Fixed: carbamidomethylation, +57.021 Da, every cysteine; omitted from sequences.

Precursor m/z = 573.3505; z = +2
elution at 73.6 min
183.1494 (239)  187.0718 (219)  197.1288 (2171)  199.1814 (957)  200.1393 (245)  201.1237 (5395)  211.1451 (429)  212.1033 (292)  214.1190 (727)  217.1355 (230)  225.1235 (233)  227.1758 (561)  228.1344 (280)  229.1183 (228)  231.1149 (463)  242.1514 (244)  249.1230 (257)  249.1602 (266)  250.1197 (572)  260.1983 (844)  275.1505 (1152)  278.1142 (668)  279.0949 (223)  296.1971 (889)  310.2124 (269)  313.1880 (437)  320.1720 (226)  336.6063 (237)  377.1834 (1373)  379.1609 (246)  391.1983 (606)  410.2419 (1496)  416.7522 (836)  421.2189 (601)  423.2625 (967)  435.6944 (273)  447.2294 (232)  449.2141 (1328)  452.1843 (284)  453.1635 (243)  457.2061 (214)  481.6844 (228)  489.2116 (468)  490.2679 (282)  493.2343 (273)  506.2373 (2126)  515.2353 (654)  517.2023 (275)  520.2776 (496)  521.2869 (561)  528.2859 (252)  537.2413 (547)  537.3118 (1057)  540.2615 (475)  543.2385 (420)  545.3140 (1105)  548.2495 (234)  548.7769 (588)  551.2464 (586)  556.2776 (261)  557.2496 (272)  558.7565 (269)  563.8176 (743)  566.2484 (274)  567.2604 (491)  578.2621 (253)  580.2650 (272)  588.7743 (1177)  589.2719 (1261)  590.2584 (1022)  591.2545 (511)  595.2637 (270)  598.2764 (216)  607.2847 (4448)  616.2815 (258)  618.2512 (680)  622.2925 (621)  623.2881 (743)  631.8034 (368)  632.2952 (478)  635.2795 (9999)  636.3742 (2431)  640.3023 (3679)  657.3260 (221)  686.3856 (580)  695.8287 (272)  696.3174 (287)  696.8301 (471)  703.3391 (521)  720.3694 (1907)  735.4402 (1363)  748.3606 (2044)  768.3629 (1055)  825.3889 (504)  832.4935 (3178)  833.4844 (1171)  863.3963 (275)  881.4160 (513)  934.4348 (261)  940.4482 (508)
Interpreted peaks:
| m/z | ion |
|---|---|
| 260.1983 | y2+ +LK |
| 423.2625 | y3+ +Y |
| 537.3118 | y4+ +N |
| 636.3742 | y5+ +V |
| 735.4402 | y6+ +V |
| 832.4935 | y7+ +P |
| 416.7522 | y7++ |
| 201.1237 | b2+ +SL |
| 520.2776 | y4-NH3+ |
| 296.1971 | b3-H2O+ |
| 310.2124 | int. LPV |
| 313.1880 | int. VVN |
| 377.1834 | int. VNY |
| 391.1983 | int. NYL |
| 410.2419 | int. PVVN |
| 490.2679 | int. VNYL |
| 686.3856 | int. PVVNYL |
Sequences that fit:
1. SLLPVVNYLK (prob. 99%)
Modifications: none; Calculated monoisotopic mass: 1144.6856 Da; Error: +0.7 ppm; Intensity explained: 27%; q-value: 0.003; Cleavage: one end was not made by the enzyme

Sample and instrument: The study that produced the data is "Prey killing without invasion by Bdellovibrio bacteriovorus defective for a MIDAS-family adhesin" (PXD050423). The sample: organism: Escherichia coli prey with Bdellovibrio bacteriovorus predator; strain: B. bacteriovorus HD100 Δbd0875 on E. coli S17-1; material: empty bdelloplasts enriched by Percoll gradient; genotype: predator deletion of bd0875 (MIDAS adhesin). Digestion protease: trypsin. Instrument and fragmentation method: Q Exactive, HCD.